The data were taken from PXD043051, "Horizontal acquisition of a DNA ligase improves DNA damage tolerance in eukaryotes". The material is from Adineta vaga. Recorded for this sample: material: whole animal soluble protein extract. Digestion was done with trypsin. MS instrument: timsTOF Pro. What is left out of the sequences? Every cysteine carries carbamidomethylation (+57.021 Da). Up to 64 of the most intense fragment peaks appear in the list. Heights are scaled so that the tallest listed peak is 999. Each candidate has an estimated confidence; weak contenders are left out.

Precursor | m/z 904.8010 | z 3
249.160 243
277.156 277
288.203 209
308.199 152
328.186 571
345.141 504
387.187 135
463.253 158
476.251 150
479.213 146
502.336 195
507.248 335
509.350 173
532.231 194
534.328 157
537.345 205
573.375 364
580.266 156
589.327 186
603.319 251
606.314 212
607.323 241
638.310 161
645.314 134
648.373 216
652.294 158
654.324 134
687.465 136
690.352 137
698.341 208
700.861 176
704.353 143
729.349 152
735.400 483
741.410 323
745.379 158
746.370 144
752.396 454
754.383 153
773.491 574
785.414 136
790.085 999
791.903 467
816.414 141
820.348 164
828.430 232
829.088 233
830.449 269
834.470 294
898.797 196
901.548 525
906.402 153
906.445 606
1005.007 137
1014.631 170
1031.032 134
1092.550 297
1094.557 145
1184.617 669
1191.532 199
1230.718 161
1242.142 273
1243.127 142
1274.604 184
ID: TQDPPIEHELFVTLEEVSNGTTKK
How sure: probable
Chemical formula: C119H190N30O42 | Monoisotopic mass: 2711.3654 Da | Mass error: +5.8 ppm | Share of listed intensity explained: 34% | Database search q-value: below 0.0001 | Precursor neutral mass: 2711.381 Da | Residues the ladder does not order: T1-Q2, P4-I6, E7-F11, V12-T13, G20-K24
Labelled peaks: y5 at 534.328; y6 +N at 648.373; y7 +S at 735.400; y8 +V at 834.470; y10 +EE at 1092.550; y11^2 +L at 603.319; y18^2 at 1031.032; y21^2 +PPI at 1184.617; y21^3 at 790.085; y22^2 +D at 1242.142; y22^3 at 828.430; b3 +TQD at 345.141; b11^2 at 654.324; b13^2 +VT at 754.383; b11-H2O^2 at 645.314; b13-H2O^2 at 745.379; precursor-H2O^3 at 898.797; int. PPI at 308.199